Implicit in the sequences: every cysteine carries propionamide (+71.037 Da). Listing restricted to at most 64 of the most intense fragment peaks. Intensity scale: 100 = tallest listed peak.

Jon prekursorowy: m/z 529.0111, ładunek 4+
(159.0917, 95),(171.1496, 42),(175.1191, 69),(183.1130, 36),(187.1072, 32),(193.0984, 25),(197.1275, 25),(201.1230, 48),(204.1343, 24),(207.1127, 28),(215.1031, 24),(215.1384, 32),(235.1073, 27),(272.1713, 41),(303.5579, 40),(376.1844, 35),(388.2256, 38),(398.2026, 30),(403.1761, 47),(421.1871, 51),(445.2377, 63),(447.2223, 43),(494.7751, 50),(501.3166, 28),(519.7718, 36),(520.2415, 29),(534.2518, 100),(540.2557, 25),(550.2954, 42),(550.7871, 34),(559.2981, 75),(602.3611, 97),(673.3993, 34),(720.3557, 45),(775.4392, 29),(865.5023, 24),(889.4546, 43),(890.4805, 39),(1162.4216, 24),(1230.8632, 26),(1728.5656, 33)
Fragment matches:
602.3611: y5
159.0917: imm W
559.2981: y10²⁺
175.1191: y1
445.2377: y8²⁺
421.1871: b3
494.7751: y9²⁺
403.1761: b3-H2O
550.2954: y10-H2O²⁺
272.1713: y2
550.7871: y10-NH3²⁺
673.3993: y6
187.1072: VD-CO internal
207.1127: a2
501.3166: y4
235.1073: b2
215.1031: VD internal
Top candidate: FSWFVDDVEVN(deam)TATTKPR
ID confidence: tentative
Could also be: n/a
Neutral mass: 2112.015 Da

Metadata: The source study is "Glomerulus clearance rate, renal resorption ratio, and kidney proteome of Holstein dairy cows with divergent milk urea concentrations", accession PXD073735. Source organism: Bos taurus. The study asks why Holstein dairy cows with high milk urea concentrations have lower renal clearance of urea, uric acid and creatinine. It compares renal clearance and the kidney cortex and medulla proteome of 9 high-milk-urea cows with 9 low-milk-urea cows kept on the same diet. Digestion enzyme: trypsin. The peptides were measured on Q Exactive HF.